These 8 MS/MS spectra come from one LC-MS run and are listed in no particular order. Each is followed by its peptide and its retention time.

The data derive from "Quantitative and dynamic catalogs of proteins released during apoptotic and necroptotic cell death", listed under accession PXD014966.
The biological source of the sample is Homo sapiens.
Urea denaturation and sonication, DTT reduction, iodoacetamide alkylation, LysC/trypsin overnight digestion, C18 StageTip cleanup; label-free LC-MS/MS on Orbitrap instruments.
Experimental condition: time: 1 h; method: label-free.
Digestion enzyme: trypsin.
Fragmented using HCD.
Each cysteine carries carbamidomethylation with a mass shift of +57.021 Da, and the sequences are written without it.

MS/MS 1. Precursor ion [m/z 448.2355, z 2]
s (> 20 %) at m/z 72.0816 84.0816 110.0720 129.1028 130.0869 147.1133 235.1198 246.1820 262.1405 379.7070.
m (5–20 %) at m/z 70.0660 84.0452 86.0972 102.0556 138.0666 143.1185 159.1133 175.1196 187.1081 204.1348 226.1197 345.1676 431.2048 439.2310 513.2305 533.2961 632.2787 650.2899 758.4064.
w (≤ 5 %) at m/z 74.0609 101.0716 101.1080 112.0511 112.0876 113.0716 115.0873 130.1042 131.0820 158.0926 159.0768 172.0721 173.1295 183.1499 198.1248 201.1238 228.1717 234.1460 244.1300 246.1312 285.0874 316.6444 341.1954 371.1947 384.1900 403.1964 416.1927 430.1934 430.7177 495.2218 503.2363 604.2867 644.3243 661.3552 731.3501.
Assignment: HPQGTEVK [99%]
Fragment assignments: imm. H 110.0720 | y1 147.1133 | y1-H2O 129.1028 | imm. K-NH3 84.0816 | imm. V 72.0816 | y1-NH3 130.0869 | y2 246.1820 | b2 235.1198 | y7^2 379.7070 | imm. P 70.0660 | precursor-H2O^2 439.2310 | y7 758.4064 | b3-H2O 345.1676 | b6-H2O 632.2787 | int. PQ 226.1197 | b6 650.2899 | imm. E 102.0556 | y5 533.2961 | int. PQGTE 513.2305 | imm. E-H2O 84.0452 | imm. T 74.0609 | imm. K 101.1080 | imm. Q 101.0716 | y6-NH3 644.3243 | y2-H2O 228.1717 | y6 661.3552 | int. PQGT 384.1900 | y1-H2O+i 130.1042 | b7-H2O 731.3501 | int. PQ-CO 198.1248 | int. GT 159.0768 | b6-H2O^2 316.6444 | y7-NH3^2 371.1947 | int. GT-CO 131.0820 | b5-H2O 503.2363
RT (min): 8.7

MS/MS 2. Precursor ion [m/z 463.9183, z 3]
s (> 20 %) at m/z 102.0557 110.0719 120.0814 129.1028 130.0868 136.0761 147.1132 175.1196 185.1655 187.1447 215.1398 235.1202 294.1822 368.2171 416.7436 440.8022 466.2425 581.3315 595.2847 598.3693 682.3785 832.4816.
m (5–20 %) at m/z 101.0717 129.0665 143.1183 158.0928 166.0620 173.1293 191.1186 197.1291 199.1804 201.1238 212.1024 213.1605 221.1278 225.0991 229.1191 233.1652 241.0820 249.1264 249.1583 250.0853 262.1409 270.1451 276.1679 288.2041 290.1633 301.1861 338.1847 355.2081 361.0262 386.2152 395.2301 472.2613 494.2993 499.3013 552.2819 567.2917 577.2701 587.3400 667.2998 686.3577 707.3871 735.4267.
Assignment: HSLQEITSVTFK [99%]
Fragment assignments: imm. F 120.0814 | b5 595.2847 | imm. H 110.0719 | y6 682.3785 | y1-H2O 129.1028 | y1 147.1132 | b4 466.2425 | imm. E 102.0557 | y2 294.1822 | y1-NH3 130.0868 | y5 581.3315 | imm. Q 101.0717 | b2 225.0991 | y3 395.2301 | b3 338.1847 | y4 494.2993 | b5-H2O 577.2701 | a5 567.2917
Apparently also in the isolation window: TLIVEPHVIPNR (3+, m/z 463.27): y1 175.1196 | b2 215.1398 | y3 386.2152 | y4 499.3013 | y5 598.3693 | y6 735.4267 | y7 832.4816
RT (min): 56.8

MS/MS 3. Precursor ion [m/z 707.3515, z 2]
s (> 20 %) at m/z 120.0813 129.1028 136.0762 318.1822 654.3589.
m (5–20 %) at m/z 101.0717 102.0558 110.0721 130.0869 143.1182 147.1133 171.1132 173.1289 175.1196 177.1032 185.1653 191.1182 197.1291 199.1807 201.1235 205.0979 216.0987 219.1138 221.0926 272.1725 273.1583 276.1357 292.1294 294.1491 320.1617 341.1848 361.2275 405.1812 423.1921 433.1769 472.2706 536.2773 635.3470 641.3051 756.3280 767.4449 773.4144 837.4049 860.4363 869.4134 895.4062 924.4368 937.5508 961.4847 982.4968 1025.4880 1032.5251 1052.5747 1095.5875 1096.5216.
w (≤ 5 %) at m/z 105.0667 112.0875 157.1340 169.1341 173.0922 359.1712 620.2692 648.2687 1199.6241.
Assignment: LGFATSSDVIEM[+15.9949]K [99%]
Fragment assignments: imm. F 120.0813 | b3 318.1822 | y1-H2O 129.1028 | y1 147.1133 | y9 1025.4880 | y8 924.4368 | y2 294.1491 | y3-H2O 405.1812 | int. FAT 320.1617 | y9-CH4SO 961.4847 | y1-NH3 130.0869 | y3 423.1921 | y8-CH4SO 860.4363 | y10 1096.5216 | y7 837.4049 | y4 536.2773 | b2 171.1132 | int. GFA 276.1357 | imm. E 102.0558 | y10-CH4SO 1032.5251 | y5 635.3470 | a2 143.1182
Apparently also in the isolation window: SQM[+15.9949]DGLIPGVEPR (2+, m/z 707.86): y1 175.1196 | b2 216.0987 | y2 272.1725 | b6 648.2687 | y6 654.3589 | y7 767.4449 | y9 937.5508 | y10 1052.5747
RT (min): 56.3

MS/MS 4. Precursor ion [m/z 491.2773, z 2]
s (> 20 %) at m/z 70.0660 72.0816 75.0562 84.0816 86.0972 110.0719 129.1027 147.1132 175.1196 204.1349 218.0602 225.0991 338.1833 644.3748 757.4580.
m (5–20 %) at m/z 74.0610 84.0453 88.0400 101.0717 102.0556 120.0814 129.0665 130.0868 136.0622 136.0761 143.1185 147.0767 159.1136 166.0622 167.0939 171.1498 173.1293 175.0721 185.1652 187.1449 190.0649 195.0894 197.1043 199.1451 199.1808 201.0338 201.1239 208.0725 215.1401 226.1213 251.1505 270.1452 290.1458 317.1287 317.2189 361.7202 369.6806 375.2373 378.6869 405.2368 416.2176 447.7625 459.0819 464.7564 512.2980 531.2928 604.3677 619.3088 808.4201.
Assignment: SHLIQVER [99%]
Fragment assignments: b2 225.0991 | imm. L/I 86.0972 | imm. V 72.0816 | imm. H 110.0719 | y6 757.4580 | y1 175.1196 | y5 644.3748 | b3 338.1833 | imm. E 102.0556 | imm. Q 101.0717 | imm. E-H2O 84.0453 | a2 197.1043 | y4 531.2928 | y7^2 447.7625 | int. HL 251.1505
RT (min): 25.2

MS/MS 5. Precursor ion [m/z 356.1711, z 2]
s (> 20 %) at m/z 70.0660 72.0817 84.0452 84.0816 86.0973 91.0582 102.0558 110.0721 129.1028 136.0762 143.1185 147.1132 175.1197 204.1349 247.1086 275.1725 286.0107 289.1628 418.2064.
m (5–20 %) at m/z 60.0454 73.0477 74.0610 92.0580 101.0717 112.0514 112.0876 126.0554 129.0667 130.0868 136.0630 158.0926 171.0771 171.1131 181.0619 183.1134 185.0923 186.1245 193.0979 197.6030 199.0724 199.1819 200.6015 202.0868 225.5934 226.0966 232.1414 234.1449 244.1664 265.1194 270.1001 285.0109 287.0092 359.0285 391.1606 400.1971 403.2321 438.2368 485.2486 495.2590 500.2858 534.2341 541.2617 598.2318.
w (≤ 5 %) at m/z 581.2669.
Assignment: ESGYAGK [90%]
Fragment assignments: imm. Y 136.0762 | imm. K-NH3 84.0816 | a1 102.0558 | y1-H2O 129.1028 | y3 275.1725 | imm. E-H2O 84.0452 | y1 147.1132 | y2 204.1349 | y1-NH3 130.0868 | y2-H2O 186.1245 | y5 495.2590 | b2-H2O 199.0724 | imm. S 60.0454 | y4 438.2368
RT (min): 6.3

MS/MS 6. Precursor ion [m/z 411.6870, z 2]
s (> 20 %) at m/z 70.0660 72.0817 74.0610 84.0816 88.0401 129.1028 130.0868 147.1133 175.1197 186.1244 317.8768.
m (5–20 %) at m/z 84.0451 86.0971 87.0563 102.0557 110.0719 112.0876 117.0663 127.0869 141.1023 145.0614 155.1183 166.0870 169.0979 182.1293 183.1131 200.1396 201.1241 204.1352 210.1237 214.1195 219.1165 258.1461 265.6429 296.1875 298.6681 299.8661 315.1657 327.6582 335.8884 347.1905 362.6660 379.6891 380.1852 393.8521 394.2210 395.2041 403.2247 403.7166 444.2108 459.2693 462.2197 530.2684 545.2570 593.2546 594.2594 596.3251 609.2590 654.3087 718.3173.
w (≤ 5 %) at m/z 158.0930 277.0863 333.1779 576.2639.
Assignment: NVM[+15.9949]EEGK [99%]
Fragment assignments: a2 186.1244 | imm. V 72.0817 | imm. K-NH3 84.0816 | y1 147.1133 | y1-H2O 129.1028 | y1-NH3 130.0868 | y5 609.2590 | y2 204.1352 | y5-CH4SO 545.2570 | precursor-CH4SO^2 379.6891 | a1 87.0563 | imm. E-H2O 84.0451 | y4 462.2197 | imm. E 102.0557 | y3-H2O 315.1657 | b2 214.1195 | y4-H2O 444.2108 | y3 333.1779
RT (min): 6.0

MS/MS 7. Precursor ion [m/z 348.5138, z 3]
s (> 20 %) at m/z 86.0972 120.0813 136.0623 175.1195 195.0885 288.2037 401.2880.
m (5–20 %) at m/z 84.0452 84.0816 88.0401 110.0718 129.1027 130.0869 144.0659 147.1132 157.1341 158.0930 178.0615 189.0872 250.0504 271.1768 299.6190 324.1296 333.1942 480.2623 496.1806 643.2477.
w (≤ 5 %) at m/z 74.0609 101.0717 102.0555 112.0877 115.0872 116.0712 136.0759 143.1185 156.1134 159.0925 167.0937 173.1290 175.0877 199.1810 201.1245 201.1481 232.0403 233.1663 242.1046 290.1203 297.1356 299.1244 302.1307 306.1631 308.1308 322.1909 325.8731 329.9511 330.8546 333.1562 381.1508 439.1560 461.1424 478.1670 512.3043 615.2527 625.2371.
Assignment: GHEGDFLIR [99%]
Fragment assignments: imm. L/I 86.0972 | y2 288.2037 | imm. F 120.0813 | y1 175.1195 | y3 401.2880 | b2 195.0885 | b5 496.1806 | imm. H 110.0718 | b6 643.2477 | imm. D 88.0401 | y2-NH3 271.1768 | b3 324.1296 | y1-NH3 158.0930 | imm. E-H2O 84.0452 | a6 615.2527 | a2 167.0937 | y3^2 201.1481 | int. HEGD 439.1560 | b6-H2O 625.2371 | imm. E 102.0555 | b4 381.1508 | b5-H2O 478.1670 | imm. R-NH3 112.0877
RT (min): 39.4

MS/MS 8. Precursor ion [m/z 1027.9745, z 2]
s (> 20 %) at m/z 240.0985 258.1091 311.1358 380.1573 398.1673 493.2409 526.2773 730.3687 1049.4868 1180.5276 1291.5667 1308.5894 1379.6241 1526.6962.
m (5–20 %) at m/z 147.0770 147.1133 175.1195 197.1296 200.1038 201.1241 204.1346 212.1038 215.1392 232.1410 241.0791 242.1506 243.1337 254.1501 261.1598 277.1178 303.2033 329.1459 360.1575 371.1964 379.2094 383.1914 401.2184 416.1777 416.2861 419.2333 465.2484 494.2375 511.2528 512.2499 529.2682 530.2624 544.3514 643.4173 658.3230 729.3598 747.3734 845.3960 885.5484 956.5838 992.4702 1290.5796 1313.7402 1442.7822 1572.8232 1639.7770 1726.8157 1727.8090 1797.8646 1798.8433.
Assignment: EQASLFAQMGFDGFFFGR [99%]
Fragment assignments: y6 730.3687 | y9 1049.4868 | y12 1379.6241 | b2-H2O 240.0985 | y10 1180.5276 | y13 1526.6962 | b3-H2O 311.1358 | y11 1308.5894 | b2 258.1091 | b4-H2O 398.1673 | y11-NH3 1291.5667 | y4 526.2773 | y2 232.1410 | b5-H2O 511.2528 | y7 845.3960 | y3 379.2094 | y1 175.1195 | y8 992.4702 | b6-H2O 658.3230 | b3 329.1459 | y15+i 1727.8090 | y14 1639.7770 | int. QA 200.1038 | y15 1726.8157 | b7-H2O 729.3598 | int. SL 201.1241 | y11-H2O 1290.5796 | b2-NH3 241.0791 | int. LF 261.1598 | b5 529.2682 | b4 416.1777 | int. ASLF 419.2333 | b7 747.3734
RT (min): 98.3